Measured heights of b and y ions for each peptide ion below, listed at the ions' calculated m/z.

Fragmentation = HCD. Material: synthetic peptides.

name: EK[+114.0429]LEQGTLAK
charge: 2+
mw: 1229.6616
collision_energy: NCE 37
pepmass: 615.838
productMz: [147.1128, 218.1499, 309.1845, 331.2340, 372.1878, 432.2816, 485.2718, 489.3031, 551.3168, 617.3617, 742.3730, 746.4043, 799.3945, 859.4883, 900.4421]
RelativeIntensity: [48, 66, 1, 36, 18, 17, 15, 66, 4, 46, 1, 79, 1, 100, 2]
label: ["y1", "y2", "y6^2+", "y3", "b2", "y4", "b3", "y5", "y9^2+", "y6", "b5", "y7", "b6", "y8", "b7"]

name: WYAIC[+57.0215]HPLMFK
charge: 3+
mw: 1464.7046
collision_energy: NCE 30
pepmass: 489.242
productMz: [147.1128, 294.1812, 318.1829, 350.1499, 386.7124, 421.1870, 425.2217, 466.7277, 523.2697, 534.2711, 538.3058, 558.7883, 635.3585, 640.3199, 660.3068, 772.4174, 932.4481, 1045.5321, 1116.5692]
RelativeIntensity: [31, 33, 19, 7, 6, 5, 19, 40, 28, 2, 13, 63, 100, 53, 5, 33, 49, 14, 4]
label: ["y1", "y2", "y5^2+", "b2", "y6^2+", "b3", "y3", "y7^2+", "y8^2+", "b4", "y4", "y9^2+", "y5", "y10^2+", "b10^2+", "y6", "y7", "y8", "y9"]

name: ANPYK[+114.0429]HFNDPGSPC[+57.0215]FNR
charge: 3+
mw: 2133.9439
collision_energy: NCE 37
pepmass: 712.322
productMz: [175.1190, 186.0873, 283.1401, 289.1619, 347.1605, 390.6765, 436.2303, 467.7136, 596.2609, 693.3137, 724.3122, 780.3458, 825.4002, 837.3672, 845.3812, 934.4200, 975.4392, 1049.4469, 1163.4899, 1201.5385, 1310.5582, 1447.6172]
RelativeIntensity: [9, 15, 1, 3, 13, 1, 9, 4, 17, 56, 3, 14, 1, 23, 3, 100, 1, 4, 5, 1, 5, 4]
label: ["y1", "b2", "b3", "y2", "y5^2+", "y6^2+", "y3", "y8^2+", "y4", "y5", "y12^2+", "y6", "b6", "y7", "y13^2+", "y8", "y15^2+", "y9", "y10", "b9", "y11", "y12"]

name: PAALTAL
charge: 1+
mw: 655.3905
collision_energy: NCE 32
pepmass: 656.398
productMz: [132.1019, 169.0972, 203.1390, 240.1343, 304.1867, 353.2183, 417.2708, 454.2660, 488.3079, 525.3031]
RelativeIntensity: [1, 24, 4, 100, 4, 32, 3, 16, 1, 11]
label: ["y1", "b2", "y2", "b3", "y3", "b4", "y4", "b5", "y5", "b6"]

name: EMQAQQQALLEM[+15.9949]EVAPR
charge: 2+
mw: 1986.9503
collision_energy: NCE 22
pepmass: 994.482
productMz: [272.1717, 343.2088, 389.1489, 442.2773, 460.1860, 571.3198, 588.2446, 716.3032, 718.3552, 764.8931, 844.3618, 847.3978, 864.4409, 915.3989, 960.4819, 1028.4829, 1073.5659, 1141.5670, 1144.6030, 1270.6096, 1272.6616, 1400.7202, 1417.6450, 1528.7788, 1546.6876, 1599.8159, 1645.7560, 1716.7931]
RelativeIntensity: [99, 100, 16, 10, 10, 9, 26, 26, 30, 10, 20, 66, 23, 23, 84, 30, 63, 25, 65, 9, 58, 49, 7, 21, 7, 26, 41, 34]
label: ["y2", "y3", "b3", "y4", "b4", "y5", "b5", "b6", "y6", "y13^2+", "b7", "y7", "y15^2+", "b8", "y8", "b9", "y9", "b10", "y10", "b11", "y11", "y12", "b12", "y13", "b13", "y14", "b14", "b15"]